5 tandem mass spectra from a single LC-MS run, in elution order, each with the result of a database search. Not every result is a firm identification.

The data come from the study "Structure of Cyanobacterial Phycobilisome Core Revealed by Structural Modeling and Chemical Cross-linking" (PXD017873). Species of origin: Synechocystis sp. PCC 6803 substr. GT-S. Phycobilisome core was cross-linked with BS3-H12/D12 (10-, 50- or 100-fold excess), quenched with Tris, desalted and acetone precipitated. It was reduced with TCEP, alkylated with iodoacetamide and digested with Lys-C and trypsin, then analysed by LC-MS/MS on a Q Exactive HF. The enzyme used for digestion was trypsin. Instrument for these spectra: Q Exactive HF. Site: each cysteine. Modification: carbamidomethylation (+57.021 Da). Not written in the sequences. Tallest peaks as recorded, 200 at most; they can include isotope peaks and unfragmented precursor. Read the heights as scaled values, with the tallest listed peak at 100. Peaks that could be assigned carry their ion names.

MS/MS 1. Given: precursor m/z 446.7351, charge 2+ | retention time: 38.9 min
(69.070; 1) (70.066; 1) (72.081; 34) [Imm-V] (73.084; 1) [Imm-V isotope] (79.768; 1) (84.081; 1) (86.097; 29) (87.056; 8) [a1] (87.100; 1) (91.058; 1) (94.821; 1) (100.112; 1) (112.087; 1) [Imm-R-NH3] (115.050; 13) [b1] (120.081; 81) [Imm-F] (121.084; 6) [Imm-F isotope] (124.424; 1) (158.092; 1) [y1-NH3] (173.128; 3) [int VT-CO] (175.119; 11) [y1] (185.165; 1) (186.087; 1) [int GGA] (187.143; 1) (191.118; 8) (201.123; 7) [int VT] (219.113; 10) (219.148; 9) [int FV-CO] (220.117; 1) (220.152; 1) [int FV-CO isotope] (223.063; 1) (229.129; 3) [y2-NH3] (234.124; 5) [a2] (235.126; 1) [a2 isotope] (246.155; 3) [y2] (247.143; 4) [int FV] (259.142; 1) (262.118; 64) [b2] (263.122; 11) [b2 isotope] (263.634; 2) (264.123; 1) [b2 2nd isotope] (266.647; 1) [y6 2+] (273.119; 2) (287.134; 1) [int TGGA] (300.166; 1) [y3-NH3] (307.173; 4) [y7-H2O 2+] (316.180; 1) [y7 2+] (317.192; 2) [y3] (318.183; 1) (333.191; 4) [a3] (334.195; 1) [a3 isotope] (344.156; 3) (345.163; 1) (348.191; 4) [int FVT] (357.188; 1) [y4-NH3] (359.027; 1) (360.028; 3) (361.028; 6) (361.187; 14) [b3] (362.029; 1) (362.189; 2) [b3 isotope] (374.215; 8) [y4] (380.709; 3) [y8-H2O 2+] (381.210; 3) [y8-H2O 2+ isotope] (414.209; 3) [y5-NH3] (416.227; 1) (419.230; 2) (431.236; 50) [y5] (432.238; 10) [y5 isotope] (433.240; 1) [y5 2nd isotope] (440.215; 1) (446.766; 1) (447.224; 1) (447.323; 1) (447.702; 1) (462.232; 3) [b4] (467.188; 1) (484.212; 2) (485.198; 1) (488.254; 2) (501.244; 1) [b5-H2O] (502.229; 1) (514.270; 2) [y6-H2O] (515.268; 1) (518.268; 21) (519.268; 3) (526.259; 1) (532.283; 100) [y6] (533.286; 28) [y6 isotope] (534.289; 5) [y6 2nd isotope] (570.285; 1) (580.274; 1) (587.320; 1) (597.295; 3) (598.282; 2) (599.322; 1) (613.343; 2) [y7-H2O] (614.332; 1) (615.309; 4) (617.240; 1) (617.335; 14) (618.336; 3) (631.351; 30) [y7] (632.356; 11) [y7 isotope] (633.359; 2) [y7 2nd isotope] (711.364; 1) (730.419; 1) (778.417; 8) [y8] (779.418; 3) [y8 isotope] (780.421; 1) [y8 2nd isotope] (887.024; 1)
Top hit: [Carbamyl]-AFVTGGAAR (0.90)
Molecular formula: C38H61N13O12 | Theoretical neutral mass: 891.4563 Da | Intensity explained: 79% | Protein: Allophycocyanin alpha chain (apcA, Q01951) | Observed mass: 891.456 Da

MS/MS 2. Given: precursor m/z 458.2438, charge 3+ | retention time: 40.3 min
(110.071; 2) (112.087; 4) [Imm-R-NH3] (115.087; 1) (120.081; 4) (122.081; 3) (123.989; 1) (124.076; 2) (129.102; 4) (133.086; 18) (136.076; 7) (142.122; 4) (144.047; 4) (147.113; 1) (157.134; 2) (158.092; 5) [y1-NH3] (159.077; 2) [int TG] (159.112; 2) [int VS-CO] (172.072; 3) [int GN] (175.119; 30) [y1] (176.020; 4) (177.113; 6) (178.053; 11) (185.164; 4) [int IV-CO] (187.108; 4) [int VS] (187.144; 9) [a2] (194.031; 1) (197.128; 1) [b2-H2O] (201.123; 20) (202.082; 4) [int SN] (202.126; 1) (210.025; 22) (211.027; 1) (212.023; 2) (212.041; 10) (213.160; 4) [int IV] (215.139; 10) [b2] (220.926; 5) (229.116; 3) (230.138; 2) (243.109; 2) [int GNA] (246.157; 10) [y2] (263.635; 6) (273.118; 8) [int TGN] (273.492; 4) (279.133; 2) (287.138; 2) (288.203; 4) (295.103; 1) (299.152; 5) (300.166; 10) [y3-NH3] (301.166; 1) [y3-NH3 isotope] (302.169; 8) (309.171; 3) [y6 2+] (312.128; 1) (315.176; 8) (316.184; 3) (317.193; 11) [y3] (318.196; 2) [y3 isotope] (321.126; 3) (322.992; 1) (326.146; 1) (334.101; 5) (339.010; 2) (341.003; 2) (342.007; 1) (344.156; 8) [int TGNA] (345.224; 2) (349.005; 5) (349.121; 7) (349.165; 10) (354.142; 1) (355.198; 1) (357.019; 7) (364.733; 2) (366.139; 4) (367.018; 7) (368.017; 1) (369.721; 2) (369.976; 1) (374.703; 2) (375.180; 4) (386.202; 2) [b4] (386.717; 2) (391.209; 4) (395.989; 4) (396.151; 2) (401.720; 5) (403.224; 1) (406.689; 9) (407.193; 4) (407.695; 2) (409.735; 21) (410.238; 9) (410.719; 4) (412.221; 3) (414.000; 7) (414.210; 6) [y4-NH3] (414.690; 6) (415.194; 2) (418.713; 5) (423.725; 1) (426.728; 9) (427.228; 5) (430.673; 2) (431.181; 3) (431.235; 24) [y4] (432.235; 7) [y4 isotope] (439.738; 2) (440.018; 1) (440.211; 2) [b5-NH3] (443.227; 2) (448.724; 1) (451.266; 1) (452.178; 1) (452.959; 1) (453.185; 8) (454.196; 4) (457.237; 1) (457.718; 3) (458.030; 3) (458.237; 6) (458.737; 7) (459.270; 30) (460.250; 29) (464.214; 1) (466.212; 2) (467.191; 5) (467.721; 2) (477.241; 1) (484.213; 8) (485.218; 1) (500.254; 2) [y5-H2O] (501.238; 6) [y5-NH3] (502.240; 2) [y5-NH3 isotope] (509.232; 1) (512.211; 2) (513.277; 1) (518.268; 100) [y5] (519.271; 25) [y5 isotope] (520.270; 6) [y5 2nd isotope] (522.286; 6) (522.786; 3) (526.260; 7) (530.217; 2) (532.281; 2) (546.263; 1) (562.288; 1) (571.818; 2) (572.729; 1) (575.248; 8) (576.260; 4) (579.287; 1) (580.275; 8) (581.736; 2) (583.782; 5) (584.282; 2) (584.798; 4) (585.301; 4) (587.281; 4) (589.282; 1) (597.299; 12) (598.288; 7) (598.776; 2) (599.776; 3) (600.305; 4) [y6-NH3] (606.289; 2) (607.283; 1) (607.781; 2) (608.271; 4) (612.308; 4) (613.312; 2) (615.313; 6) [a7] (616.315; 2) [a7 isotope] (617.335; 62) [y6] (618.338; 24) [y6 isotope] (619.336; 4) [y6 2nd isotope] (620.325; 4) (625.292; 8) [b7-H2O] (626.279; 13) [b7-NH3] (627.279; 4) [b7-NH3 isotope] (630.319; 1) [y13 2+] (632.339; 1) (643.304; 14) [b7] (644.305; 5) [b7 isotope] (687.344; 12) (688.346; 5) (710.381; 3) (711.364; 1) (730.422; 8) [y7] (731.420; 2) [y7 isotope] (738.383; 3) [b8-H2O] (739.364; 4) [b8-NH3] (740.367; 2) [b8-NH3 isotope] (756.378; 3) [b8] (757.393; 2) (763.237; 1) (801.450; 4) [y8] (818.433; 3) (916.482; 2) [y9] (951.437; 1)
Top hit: ITGNAS[Formyl]AIVSNAAR (0.70); or [Formyl]-ITGNASAIVSNAAR (0.10)
Localization is not certain.
Observed mass: 1371.710 Da

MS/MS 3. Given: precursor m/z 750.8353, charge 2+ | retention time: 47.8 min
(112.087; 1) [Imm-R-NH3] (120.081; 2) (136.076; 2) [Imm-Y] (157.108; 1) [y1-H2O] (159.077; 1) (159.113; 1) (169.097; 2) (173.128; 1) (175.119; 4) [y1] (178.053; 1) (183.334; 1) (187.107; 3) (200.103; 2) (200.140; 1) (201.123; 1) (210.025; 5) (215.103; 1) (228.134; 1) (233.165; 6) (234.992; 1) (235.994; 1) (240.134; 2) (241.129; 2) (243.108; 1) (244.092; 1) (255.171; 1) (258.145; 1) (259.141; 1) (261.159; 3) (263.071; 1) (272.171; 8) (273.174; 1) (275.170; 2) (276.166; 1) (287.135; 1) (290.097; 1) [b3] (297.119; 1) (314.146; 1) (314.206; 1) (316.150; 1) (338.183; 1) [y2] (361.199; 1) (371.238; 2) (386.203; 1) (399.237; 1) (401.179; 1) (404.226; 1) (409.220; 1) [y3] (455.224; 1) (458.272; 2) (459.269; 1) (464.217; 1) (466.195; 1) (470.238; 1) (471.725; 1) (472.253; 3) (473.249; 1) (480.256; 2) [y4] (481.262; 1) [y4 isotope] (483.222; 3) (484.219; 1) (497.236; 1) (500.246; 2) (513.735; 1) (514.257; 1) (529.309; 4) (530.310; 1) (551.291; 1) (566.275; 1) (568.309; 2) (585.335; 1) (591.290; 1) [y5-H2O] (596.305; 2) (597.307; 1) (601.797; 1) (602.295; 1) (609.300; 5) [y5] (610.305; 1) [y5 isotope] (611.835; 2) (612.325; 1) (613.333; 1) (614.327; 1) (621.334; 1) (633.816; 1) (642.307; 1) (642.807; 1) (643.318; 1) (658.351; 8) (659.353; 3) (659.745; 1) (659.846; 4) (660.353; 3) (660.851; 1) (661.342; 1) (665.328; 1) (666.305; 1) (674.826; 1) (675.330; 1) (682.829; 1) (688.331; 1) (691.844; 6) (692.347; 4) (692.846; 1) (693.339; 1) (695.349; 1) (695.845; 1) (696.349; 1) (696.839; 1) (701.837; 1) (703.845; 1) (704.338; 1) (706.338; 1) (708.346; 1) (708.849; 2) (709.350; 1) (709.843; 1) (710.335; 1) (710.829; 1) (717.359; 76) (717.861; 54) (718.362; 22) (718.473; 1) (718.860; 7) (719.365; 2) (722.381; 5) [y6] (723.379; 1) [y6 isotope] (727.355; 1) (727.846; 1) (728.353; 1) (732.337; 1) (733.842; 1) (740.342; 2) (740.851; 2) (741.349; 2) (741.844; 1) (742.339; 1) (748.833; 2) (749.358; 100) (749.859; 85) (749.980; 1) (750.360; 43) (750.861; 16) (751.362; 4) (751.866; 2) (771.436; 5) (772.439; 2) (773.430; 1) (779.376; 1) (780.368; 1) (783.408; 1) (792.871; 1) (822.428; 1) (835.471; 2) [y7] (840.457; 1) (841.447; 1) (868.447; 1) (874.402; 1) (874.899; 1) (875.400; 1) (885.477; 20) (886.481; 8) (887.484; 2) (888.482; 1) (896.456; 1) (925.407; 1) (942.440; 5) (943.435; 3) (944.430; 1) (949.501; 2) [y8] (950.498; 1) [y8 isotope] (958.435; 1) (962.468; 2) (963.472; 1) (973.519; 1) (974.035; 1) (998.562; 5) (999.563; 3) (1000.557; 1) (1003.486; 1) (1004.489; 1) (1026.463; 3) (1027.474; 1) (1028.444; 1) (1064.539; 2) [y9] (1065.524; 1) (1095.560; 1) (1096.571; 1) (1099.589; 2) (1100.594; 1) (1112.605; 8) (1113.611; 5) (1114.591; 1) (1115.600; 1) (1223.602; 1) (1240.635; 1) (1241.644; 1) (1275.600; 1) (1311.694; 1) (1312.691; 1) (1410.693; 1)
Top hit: SSDM[Oxidation]DNLIEAAYR (0.90)
Molecular formula: C61H97N17O25S | Theoretical neutral mass: 1499.6562 Da | Intensity explained: 5% | Protein: Phycobilisome rod-core linker polypeptide CpcG (cpcG, P73093) | Observed mass: 1499.656 Da

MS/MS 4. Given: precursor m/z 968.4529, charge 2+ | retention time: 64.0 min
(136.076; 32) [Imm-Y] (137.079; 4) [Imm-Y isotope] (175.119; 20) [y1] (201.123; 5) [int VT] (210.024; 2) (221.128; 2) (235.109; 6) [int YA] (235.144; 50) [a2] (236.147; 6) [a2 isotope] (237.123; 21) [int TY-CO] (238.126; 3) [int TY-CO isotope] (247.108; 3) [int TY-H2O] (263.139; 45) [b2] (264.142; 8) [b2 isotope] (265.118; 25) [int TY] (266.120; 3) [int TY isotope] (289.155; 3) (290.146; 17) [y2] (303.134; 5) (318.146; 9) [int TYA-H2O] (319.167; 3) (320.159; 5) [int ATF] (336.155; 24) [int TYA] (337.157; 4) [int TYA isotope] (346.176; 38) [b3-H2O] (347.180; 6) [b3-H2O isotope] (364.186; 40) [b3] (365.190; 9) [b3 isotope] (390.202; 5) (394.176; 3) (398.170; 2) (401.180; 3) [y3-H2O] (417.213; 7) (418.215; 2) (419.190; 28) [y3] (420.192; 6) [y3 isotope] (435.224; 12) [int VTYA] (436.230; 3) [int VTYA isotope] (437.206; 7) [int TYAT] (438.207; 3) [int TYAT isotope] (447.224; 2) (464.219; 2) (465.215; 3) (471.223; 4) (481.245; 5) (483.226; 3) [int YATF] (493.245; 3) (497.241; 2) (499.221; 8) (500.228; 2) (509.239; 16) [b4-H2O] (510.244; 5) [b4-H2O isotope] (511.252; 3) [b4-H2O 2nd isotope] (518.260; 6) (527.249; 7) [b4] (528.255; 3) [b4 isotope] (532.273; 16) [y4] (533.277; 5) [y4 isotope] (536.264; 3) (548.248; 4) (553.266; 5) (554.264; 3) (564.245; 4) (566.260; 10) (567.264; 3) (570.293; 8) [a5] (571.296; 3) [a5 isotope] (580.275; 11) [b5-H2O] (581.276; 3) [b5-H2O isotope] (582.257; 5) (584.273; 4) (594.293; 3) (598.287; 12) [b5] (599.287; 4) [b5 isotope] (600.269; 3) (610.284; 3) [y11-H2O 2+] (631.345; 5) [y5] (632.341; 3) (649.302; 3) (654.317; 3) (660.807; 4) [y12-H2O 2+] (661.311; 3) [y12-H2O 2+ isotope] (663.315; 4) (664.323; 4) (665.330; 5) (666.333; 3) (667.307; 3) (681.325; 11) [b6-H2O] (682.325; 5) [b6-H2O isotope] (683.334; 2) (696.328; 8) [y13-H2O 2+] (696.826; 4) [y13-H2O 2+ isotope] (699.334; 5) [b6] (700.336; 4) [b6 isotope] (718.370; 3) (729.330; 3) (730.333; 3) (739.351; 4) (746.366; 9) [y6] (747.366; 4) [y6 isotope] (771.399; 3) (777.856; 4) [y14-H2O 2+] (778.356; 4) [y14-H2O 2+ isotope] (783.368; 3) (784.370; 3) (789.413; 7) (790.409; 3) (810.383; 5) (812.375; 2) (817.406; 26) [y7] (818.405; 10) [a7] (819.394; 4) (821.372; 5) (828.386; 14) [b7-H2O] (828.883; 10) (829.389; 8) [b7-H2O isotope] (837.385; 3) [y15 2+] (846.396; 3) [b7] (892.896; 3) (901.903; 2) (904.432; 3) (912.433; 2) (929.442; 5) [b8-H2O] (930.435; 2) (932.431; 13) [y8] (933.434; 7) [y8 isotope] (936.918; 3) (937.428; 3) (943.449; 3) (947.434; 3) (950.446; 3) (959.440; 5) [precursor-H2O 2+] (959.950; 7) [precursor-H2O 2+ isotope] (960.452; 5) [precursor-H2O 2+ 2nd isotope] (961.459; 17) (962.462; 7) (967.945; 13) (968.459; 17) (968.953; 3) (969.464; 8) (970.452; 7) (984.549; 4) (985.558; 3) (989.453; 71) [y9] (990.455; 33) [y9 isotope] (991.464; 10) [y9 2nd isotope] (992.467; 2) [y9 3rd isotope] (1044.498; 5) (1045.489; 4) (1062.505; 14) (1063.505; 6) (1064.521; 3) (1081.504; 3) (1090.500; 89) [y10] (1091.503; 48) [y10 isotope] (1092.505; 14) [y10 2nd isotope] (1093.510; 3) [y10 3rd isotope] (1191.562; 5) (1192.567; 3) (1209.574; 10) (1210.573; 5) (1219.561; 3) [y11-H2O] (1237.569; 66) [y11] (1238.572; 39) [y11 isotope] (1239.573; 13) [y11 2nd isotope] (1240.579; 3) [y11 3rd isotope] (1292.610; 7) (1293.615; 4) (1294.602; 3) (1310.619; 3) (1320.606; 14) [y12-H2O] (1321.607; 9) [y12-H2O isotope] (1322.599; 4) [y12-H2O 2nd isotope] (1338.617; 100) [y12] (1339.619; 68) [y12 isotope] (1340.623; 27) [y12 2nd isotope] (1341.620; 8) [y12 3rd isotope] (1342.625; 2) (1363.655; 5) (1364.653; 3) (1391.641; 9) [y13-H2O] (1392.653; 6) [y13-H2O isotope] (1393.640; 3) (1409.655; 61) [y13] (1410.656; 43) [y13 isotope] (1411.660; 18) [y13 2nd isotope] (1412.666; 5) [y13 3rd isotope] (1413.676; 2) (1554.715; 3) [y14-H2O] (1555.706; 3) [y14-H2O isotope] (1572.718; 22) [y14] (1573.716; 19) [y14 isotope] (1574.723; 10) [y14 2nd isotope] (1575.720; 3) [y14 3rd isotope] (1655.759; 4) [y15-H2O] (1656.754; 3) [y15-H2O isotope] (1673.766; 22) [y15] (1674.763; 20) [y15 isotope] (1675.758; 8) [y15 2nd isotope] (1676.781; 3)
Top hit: YVTYATFTGDAS[Formyl]VLEDR (0.90)
Molecular formula: C86H126N20O31 | Theoretical neutral mass: 1934.8898 Da | Intensity explained: 80% | Protein: C-phycocyanin beta subunit (cpcB, Q54714) | Observed mass: 1934.891 Da

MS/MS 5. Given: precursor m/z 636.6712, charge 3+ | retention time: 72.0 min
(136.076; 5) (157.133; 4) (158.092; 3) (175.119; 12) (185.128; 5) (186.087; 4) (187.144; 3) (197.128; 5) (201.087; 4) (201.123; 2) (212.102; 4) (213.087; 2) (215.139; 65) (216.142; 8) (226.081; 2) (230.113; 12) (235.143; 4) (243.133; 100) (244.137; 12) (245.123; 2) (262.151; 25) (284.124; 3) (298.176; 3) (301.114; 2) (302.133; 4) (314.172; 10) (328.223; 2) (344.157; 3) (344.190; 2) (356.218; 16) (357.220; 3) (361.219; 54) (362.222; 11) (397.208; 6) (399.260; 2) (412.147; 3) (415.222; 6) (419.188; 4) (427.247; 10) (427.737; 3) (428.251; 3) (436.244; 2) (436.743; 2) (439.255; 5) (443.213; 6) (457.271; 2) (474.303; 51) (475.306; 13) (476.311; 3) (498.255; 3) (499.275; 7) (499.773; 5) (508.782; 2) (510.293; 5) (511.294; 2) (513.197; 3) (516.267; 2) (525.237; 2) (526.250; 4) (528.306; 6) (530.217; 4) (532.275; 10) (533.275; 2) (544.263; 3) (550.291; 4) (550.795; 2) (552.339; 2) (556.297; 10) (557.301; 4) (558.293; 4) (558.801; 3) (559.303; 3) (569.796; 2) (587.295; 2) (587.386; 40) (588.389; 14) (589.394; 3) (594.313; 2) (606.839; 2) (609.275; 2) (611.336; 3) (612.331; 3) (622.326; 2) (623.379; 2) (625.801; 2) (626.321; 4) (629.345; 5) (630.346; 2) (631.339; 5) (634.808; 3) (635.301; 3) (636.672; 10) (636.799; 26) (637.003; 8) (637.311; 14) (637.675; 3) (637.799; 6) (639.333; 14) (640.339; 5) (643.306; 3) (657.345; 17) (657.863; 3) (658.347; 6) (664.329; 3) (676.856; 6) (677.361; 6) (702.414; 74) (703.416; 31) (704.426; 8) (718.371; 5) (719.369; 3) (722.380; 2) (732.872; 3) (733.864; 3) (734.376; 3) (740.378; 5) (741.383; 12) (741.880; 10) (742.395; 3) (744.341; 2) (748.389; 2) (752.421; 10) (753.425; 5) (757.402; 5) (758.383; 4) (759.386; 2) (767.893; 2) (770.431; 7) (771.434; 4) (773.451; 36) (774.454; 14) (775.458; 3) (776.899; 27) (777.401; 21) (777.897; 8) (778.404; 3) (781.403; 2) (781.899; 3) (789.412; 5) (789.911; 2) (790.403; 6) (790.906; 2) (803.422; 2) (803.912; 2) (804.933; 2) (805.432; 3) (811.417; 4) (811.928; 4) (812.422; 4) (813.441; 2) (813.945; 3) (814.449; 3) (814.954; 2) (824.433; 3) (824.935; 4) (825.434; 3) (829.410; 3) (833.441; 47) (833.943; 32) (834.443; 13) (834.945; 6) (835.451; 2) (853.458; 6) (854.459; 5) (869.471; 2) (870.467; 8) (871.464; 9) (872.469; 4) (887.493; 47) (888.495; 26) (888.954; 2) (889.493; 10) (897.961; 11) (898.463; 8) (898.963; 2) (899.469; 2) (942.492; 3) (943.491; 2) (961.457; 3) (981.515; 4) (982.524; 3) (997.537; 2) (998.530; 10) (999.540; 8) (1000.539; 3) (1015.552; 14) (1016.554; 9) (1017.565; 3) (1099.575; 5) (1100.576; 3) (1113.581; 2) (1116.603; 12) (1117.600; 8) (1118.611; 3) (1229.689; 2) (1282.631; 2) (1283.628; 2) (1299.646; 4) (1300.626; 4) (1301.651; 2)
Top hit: unknown
Observed mass: 1906.992 Da